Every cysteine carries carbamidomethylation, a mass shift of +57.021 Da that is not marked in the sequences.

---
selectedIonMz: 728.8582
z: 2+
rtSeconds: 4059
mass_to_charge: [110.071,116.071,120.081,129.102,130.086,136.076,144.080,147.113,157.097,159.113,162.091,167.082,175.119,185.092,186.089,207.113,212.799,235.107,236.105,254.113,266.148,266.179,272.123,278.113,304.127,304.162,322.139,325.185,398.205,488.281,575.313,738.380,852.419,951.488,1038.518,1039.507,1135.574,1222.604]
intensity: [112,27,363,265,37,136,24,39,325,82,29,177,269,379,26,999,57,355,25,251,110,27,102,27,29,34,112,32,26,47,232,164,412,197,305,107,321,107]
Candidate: AYSPSVNYSALER
P(correct): 0.50
Runners-up: SFSPSVNYSALER [0.40]
Measured neutral mass: 1455.702 Da
Annotated peaks, taking the likeliest candidate: immonium Y (136.08), internal-SP-CO (157.10), internal-SP-H2O (167.08), y1 (175.12), internal-SP (185.09), a2 (207.11), b2 (235.11), internal-SPS-H2O (254.11), internal-SPS (272.12), internal-NY (278.11), b3-H2O (304.13), y2 (304.16), b3 (322.14), internal-PSVN (398.21), y4 (488.28), y5 (575.31), y6 (738.38), y7 (852.42), y8 (951.49), y9 (1038.52), y10 (1135.57), y11 (1222.60)

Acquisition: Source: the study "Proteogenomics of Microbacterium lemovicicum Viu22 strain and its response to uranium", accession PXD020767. Species sampled: Microbacterium sp. LEw-1055. Sample conditions: strain: Viu22. The protease here was trypsin. What were the spectra measured on? Q Exactive HF.